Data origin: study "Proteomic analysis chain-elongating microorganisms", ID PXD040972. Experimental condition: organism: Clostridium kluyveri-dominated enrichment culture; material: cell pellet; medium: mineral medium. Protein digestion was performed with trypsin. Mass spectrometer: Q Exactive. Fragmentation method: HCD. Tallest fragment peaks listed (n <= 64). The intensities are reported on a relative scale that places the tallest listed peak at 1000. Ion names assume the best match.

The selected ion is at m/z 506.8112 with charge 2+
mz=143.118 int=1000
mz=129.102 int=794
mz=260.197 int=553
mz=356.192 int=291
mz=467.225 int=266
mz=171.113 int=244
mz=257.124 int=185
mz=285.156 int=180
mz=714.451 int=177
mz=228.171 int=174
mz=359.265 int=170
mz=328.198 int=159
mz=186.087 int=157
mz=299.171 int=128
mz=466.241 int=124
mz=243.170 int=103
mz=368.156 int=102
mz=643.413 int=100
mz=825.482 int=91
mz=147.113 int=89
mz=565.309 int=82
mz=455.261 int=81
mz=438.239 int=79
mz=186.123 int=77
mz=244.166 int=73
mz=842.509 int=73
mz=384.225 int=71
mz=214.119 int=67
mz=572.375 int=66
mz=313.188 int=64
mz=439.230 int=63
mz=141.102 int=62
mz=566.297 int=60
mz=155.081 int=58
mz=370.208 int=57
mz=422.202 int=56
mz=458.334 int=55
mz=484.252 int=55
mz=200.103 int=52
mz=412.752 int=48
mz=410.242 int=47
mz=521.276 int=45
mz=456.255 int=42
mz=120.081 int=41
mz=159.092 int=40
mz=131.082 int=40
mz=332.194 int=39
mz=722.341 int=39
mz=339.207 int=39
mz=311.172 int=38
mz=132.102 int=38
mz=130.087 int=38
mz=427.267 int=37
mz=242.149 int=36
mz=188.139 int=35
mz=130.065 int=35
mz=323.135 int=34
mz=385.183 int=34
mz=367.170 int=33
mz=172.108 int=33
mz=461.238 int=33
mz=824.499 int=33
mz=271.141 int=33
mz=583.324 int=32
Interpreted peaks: 132.102 = y1 | 143.118 = a2 | 171.113 = b2 | 243.170 = y2-NH3 | 257.124 = internal AAN | 260.197 = y2 | 271.141 = internal QAA | 285.156 = internal ANV | 299.171 = b3 | 313.188 = internal LQA | 356.192 = internal AANV | 359.265 = y3 | 370.208 = b4 | 384.225 = internal LQAA | 385.183 = internal QAAN | 458.334 = y4 | 572.375 = y5 | 643.413 = y6 | 714.451 = y7 | 825.482 = y8-NH3 | 842.509 = y8
Proposed peptide: GLQAANVVKL [firm]
Formula: C45H81N13O13; Calculated monoisotopic mass: 1011.6077 Da; Error: +0.2 ppm; Explained intensity: 51%; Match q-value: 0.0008